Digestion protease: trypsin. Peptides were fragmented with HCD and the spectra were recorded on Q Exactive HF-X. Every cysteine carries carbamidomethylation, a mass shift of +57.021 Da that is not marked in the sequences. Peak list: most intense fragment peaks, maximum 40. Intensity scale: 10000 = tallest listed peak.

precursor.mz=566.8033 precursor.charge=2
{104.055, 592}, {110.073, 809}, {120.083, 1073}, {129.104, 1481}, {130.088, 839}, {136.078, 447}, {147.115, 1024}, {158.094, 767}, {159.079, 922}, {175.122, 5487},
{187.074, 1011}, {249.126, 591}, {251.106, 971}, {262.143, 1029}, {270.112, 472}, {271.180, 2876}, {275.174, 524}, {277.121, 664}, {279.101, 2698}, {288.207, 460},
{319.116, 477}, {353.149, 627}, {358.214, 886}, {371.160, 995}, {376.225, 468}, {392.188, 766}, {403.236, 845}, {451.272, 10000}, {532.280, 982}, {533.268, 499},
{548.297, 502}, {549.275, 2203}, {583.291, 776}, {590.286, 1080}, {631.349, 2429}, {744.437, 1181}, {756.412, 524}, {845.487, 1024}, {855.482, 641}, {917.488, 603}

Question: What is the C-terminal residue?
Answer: Residue: lysine (K).

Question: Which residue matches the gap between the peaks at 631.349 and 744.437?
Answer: The spacing of 113.088 matches leucine or isoleucine (L/I), whose residue mass is 113.084.

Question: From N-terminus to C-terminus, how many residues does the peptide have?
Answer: The peptide has 12 residues.

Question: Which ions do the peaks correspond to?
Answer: 129.104 -> y(1)-H2O | 130.088 -> y(1)-NH3 | 147.115 -> y(1) | 159.079 -> a(2) | 187.074 -> b(2) | 270.112 -> b(3)-H2O | 275.174 -> y(3) | 371.160 -> b(4)-H2O | 403.236 -> y(5) | 532.280 -> y(6) | 631.349 -> y(7) | 744.437 -> y(8) | 845.487 -> y(9)

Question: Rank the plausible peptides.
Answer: DATTIVEGAGAK (prob. 99%)

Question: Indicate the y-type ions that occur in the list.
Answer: y1, y3, y5, y6, y7, y8 and y9.

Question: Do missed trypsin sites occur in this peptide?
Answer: None were missed.

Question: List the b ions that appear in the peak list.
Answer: b2.

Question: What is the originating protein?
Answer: Chaperonin GroEL (groL, A0A5F0MH59, Carnobacterium divergens), residues 326 to 337; the same sequence is also encoded elsewhere (other genes: 1).